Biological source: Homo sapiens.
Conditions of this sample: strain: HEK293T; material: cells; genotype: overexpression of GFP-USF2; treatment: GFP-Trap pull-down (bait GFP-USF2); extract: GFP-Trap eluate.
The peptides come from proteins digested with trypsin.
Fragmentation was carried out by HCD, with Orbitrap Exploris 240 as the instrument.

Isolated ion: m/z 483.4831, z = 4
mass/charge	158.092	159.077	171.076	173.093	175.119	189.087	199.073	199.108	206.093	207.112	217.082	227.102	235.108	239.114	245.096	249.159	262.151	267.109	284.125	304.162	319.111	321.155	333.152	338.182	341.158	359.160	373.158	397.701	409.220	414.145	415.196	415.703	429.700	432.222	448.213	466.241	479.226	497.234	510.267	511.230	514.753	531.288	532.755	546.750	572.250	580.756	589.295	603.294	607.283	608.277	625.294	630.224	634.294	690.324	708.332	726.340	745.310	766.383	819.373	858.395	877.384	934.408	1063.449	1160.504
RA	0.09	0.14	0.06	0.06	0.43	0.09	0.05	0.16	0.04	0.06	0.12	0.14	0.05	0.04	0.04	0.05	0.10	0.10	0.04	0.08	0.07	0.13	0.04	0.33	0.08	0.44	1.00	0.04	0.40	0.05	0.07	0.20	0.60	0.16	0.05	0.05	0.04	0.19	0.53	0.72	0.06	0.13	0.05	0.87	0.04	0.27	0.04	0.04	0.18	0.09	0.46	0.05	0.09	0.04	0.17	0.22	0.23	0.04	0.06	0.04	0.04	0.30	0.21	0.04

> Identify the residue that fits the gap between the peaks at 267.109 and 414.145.
Difference 147.036, in line with methionine (M) with oxidation (residue mass 147.035).

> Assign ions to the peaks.
175.119  y_1
338.182  y_2
409.220  y_3
510.267  y_4
625.294  y_5
726.340  y_6
267.109  b_2
414.145  b_3
745.310  b_6
373.158  b_6 2+
858.395  b_7
429.700  b_7 2+
511.230  b_8 2+
341.158  b_8 3+
546.750  b_9 2+
603.294  b_10 2+
158.092  y_1-NH3
321.155  y_2-NH3
607.283  y_5-H2O
708.332  y_6-H2O
239.114  a_2
479.226  parent-NH3 4+
173.093  int. TA
189.087  int. TD-CO
199.073  int. TD-H2O
207.112  int. YA-CO
217.082  int. TD
235.108  int. YA
245.096  int. M(+15.99)P

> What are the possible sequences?
HEM(+15.99)PPHIYAITDTAYR 0.99

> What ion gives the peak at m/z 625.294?
Peak at m/z 625.294, assigned y_5: the last 5 residues (DTAYR), charge 1+.

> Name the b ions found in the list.
b2, b3, b6, b7, b8, b9 and b10.

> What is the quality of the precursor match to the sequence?
A theoretical m/z of 483.4834 puts the error at -0.5 ppm.

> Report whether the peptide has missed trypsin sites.
None.